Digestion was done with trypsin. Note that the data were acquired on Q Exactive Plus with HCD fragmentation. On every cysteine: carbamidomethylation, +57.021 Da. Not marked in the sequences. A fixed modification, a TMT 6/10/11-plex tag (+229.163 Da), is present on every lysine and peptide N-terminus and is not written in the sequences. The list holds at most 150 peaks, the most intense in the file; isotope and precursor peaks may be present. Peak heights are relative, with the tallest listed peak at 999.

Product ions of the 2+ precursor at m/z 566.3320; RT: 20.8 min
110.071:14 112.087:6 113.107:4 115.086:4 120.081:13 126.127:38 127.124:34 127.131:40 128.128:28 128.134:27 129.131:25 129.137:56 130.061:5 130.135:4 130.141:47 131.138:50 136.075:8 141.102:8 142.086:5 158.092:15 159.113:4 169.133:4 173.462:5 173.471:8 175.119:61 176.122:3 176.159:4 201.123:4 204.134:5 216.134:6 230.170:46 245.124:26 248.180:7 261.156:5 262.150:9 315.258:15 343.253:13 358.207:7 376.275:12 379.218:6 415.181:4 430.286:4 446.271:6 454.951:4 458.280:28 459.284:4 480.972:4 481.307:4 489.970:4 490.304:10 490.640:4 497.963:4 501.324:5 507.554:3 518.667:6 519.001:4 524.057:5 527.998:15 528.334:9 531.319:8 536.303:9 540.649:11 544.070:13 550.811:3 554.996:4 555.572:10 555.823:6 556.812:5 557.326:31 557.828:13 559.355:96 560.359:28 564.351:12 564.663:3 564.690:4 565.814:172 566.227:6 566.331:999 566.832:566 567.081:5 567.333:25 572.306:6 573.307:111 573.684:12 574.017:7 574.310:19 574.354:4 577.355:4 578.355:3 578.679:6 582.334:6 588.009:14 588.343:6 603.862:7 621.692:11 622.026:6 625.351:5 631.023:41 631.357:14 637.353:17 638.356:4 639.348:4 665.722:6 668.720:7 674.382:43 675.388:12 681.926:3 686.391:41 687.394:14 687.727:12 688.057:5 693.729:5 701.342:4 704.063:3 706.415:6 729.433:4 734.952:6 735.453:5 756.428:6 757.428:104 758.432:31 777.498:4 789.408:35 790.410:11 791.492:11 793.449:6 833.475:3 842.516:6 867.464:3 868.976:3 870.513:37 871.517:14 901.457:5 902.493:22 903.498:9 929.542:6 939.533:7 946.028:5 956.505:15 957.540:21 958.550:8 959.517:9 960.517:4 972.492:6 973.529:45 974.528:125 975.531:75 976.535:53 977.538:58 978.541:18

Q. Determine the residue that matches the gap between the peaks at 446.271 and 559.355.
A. Gap: 113.084 | Match: leucine or isoleucine (L/I) | Residue mass: 113.084

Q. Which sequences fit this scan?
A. IDDIALSR
Posterior probability: 99%
Lower-ranked matches: none found

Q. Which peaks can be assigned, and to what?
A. 112.087 = Imm-R-NH3, 126.127 = tag reporter, 127.124 = tag reporter, 127.131 = tag reporter, 128.128 = tag reporter, 128.134 = tag reporter, 129.131 = tag reporter, 129.137 = tag reporter, 130.135 = tag reporter, 130.141 = tag reporter, 131.138 = tag reporter, 158.092 = y1-NH3, 175.119 = y1, 176.122 = y1 iso1, 201.123 = int LS, 230.170 = whole tag, 245.124 = y2-NH3, 262.150 = y2, 315.258 = a1, 343.253 = b1, 358.207 = y3-NH3, 415.181 = int DDIA, 430.286 = a2, 446.271 = y4, 458.280 = b2, 459.284 = b2 iso1, 557.326 = prec-H2O²⁺, 557.828 = prec-H2O²⁺ iso1, 559.355 = y5, 560.359 = y5 iso1, 566.331 = prec²⁺, 566.832 = prec²⁺ iso1, 567.333 = prec²⁺ iso2, 573.307 = b3, 574.310 = b3 iso1, 674.382 = y6, 675.388 = y6 iso1, 686.391 = b4, 687.394 = b4 iso1, 729.433 = a5, 757.428 = b5, 758.432 = b5 iso1, 789.408 = y7, 790.410 = y7 iso1, 842.516 = a6, 870.513 = b6, 871.517 = b6 iso1, 939.533 = b7-H2O, 957.540 = b7, 958.550 = b7 iso1

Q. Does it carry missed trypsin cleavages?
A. No missed cleavages.

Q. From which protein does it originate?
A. T-complex protein 1 subunit delta (CTHT_0054460, G0SBR0, Chaetomium thermophilum), residues 550 to 557.